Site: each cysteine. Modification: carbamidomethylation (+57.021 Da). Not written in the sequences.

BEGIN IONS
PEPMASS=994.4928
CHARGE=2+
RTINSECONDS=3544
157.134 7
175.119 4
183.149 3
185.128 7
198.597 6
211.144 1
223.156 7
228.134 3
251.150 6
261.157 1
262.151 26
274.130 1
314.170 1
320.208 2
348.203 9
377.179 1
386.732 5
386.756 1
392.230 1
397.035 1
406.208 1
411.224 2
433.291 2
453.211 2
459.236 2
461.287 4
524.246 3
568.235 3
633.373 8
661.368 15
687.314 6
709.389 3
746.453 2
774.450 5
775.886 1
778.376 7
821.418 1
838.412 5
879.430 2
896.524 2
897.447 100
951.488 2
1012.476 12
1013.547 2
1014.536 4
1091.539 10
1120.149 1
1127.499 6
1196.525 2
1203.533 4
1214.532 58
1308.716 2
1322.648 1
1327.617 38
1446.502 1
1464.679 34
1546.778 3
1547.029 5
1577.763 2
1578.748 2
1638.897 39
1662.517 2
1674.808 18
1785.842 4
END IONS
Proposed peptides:
  AIEPLHISDDPIYFDSR 99%
Formula: C90H134N22O29; Calculated mass: 1986.9687 Da; Error: +1.2 ppm; Matched intensity: 78%; Backbone bonds with an ion: 14 of 16; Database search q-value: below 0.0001; Measured neutral mass: 1986.971 Da; Order not fixed by the main ion series: A1-I2, P11-I12
Peak identities: a2 (157.13), y1 (175.12), int. PL-CO (183.15), b2 (185.13), int. PL (211.14), int. LH-CO (223.16), int. LH (251.15), y2 (262.15), b3 (314.17), int. PLH (348.20), y3 (377.18), b4 (411.22), int. HISD (453.21), int. PLHI (461.29), y4 (524.25), a6 (633.37), b6 (661.37), y5 (687.31), a7 (746.45), b7 (774.45), y7-H2O (879.43), y7 (897.45), y8 (1012.48), b10 (1091.54), y9 (1127.50), y10-H2O (1196.53), y10 (1214.53), y11 (1327.62), y12 (1464.68), y13 (1577.76), y14 (1674.81), y15-H2O (1785.84)

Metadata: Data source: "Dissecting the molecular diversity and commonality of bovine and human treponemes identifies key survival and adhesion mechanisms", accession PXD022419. The sample: organism: Treponema phagedenis; material: cell pellet. Cleavage enzyme: trypsin. Mass spectrometer: Q Exactive.